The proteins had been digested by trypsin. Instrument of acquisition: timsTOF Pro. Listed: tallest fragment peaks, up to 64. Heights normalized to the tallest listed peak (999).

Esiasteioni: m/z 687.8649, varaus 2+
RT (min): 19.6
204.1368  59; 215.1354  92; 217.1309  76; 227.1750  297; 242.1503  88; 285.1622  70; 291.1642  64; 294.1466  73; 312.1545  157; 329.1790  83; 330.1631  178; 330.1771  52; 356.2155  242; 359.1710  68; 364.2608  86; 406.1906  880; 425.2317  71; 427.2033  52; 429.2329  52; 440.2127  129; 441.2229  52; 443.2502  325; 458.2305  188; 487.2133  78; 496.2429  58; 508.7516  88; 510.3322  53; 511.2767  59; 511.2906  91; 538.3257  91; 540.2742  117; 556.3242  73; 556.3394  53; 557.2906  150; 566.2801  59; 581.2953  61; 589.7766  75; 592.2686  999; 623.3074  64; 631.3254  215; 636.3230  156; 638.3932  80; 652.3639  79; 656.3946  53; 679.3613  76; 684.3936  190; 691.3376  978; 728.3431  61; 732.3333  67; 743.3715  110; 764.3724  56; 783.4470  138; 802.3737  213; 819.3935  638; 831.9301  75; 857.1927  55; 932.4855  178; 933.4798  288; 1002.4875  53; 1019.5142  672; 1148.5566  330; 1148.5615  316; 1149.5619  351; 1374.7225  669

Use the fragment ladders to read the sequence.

Taking the precursor at m/z 687.8649 with its charge of 2+, we get a neutral mass of 1373.715 Da.

The y-ion series, read from the C-terminus, with a start of 19.018 (water plus a proton):
y2 204.1368: +185.1190 = a gap (could be G + K, in either order)
y4 406.1906: +202.0538 = a gap (could be D + S, in either order)
y5 592.2686: +186.0780 = W
y6 691.3376: +99.0690 = V
y7 819.3935: +128.0559 = Q
y8 932.4855: +113.0920 = L/I
y9 1019.5142: +87.0287 = S
y10 1148.5566: +129.0424 = E
Gap from the last y ion to MH+: 226.17 = tentatively L/I + L/I

With a proton (1.007) as the starting point, the b ladder from the N-terminus reads:
b2 227.1750: +226.1677 = tentatively L/I + L/I
b3 356.2155: +129.0405 = E
b4 443.2502: +87.0347 = S
b5 556.3394: +113.0892 = L/I
b6 684.3936: +128.0542 = Q
b7 783.4470: +99.0534 = V

That gives {226.1677}ESLQVW{202.0538}{185.1190}; these steps do not settle the rest. L stands for leucine or isoleucine, which have the same mass.

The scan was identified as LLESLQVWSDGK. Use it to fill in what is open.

226.1677: LL, 226.168 by calculation
202.0538: SD, 202.059 by calculation
185.1190: GK, 185.116 by calculation
Calculated mass 1373.719 Da; observed 1373.715 Da.

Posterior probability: 0.99
Annotation:
| m/z | ion |
|---|---|
| 204.1368 | y2 |
| 406.1906 | y4 |
| 592.2686 | y5 |
| 691.3376 | y6 |
| 819.3935 | y7 |
| 932.4855 | y8 |
| 1019.5142 | y9 |
| 1148.5566 | y10 |
| 631.3254 | y11^2+ |
| 227.1750 | b2 |
| 356.2155 | b3 |
| 443.2502 | b4 |
| 556.3394 | b5 |
| 684.3936 | b6 |
| 783.4470 | b7 |
| 802.3737 | y7-NH3 |
| 458.2305 | y8-NH3^2+ |
| 1002.4875 | y9-NH3 |
| 566.2801 | y10-NH3^2+ |
| 425.2317 | b4-H2O |
| 538.3257 | b5-H2O |
| 656.3946 | a6 |
| 679.3613 | parent-NH3^2+ |
| 1374.7225 | parent |
| 242.1503 | internal LQ |
| 312.1545 | internal LES-H2O |
| 329.1790 | internal SLQ |
| 330.1631 | internal LES |
| 1149.5619 | y10 iso1 |